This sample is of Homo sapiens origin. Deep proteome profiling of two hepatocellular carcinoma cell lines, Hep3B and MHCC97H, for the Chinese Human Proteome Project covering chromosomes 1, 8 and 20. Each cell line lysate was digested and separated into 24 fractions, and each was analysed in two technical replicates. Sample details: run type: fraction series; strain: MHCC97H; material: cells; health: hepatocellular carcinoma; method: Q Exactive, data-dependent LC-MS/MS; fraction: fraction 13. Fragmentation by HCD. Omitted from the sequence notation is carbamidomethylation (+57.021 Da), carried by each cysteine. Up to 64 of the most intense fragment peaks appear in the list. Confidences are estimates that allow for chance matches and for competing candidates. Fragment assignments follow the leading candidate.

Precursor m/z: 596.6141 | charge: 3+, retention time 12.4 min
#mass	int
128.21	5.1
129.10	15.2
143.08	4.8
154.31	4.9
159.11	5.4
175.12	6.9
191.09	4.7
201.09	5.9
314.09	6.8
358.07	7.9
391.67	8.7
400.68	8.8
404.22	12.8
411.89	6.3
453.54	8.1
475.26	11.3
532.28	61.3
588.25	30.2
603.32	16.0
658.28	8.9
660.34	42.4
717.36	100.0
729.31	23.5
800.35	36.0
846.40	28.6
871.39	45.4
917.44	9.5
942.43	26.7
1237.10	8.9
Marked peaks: y1 (175.12), y4 (404.22), y5 (475.26), y6 (532.28), y7 (603.32), y8 (660.34), y9 (717.36), y10 (846.40), y11 (917.44), b8 (658.28), b9 (729.31), b10 (800.35), b10++ (400.68), b11 (871.39), b12 (942.43), b10-H2O++ (391.67), internal AA (143.08), internal AE (201.09)
Putative IDs:
* KEGGGGGDAAAAEGGAGAAASR, confident
Formula: C69H114N26O30
Calculated mass: 1786.8194 Da
Error: +0.6 ppm
Share of listed intensity explained: 82%
Bonds covered: 12 of 21
Protein match: Kinase suppressor of Ras 1 (KSR1, Q8IVT5)
Protein positions: 15-36
Neutral mass: 1786.820 Da
Residues the ladder does not order: K1-D8, A19-S21